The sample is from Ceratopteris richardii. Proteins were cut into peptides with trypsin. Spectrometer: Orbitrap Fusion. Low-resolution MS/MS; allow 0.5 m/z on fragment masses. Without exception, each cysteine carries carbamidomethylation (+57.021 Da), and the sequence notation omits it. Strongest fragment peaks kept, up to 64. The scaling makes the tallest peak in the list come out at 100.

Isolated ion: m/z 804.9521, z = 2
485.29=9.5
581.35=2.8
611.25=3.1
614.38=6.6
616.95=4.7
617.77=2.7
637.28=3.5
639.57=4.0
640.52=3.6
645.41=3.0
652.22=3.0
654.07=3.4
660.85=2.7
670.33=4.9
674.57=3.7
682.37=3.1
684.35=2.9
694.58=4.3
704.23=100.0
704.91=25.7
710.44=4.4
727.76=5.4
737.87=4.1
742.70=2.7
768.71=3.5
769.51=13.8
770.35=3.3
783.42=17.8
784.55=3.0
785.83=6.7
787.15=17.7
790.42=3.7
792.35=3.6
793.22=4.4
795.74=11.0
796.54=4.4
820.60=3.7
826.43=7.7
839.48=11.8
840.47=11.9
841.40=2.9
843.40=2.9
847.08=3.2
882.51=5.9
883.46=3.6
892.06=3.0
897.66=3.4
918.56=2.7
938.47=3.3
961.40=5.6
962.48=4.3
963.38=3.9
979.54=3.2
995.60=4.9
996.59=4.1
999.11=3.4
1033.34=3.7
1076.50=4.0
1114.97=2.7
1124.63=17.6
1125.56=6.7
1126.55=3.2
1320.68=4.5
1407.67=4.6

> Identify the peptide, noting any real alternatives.
NKGEIAAVVLEPVVGN
Estimated confidence: 0.99

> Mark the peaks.
485.29 y(5)
614.38 y(6) +E
826.43 y(8) +VL
684.35 b(7)
783.42 b(8) +V
882.51 b(9) +V
995.60 b(10) +L
1124.63 b(11) +E
1320.68 b(13) +PV
979.54 y(10)-NH3
795.74 precursor-H2O++
784.55 b(8) 13C
883.46 b(9) 13C
1125.56 b(11) 13C

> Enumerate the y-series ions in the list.
y5, y6 and y8.

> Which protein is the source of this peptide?
glutamate-1-semialdehyde 2,1-aminomutase (KP509_05G027400, A0A8T2UPS8), residues 274 to 289; number of other genes with the same peptide: 1.

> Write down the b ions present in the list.
b7, b8, b9, b10, b11 and b13.

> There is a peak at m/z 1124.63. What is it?
At m/z 1124.63: b(11), corresponding to the first 11 residues (NKGEIAAVVLE), charge 1+.